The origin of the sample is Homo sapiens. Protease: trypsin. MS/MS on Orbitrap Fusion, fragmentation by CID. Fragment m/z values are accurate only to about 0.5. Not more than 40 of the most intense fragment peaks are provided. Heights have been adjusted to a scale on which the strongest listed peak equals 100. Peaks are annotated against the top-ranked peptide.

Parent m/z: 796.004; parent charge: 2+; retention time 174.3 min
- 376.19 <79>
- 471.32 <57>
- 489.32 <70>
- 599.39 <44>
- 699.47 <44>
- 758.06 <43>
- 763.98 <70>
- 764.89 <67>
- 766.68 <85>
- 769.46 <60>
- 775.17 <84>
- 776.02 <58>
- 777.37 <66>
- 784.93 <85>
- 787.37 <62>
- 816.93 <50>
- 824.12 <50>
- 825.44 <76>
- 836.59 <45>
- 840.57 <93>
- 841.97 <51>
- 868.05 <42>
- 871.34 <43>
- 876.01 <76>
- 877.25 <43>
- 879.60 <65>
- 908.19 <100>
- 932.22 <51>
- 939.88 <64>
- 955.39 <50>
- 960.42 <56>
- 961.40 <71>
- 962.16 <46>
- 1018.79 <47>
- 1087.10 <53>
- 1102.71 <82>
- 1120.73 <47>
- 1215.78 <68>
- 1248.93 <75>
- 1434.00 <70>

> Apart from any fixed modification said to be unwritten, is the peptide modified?
Yes: a TMT 6/10/11-plex tag on the N-terminus and a TMT 6/10/11-plex tag on K9.

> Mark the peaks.
766.68 = y4, 1102.71 = b7, 376.19 = y1, 825.44 = b5, 1248.93 = y8, 489.32 = y2, 1215.78 = b8, 879.60 = y5, 787.37 = prec-18^2, 471.32 = b2, 1120.73 = y7, 599.39 = b3

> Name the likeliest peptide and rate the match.
1) (tmt)-IQQILNYIK(tmt) 0.99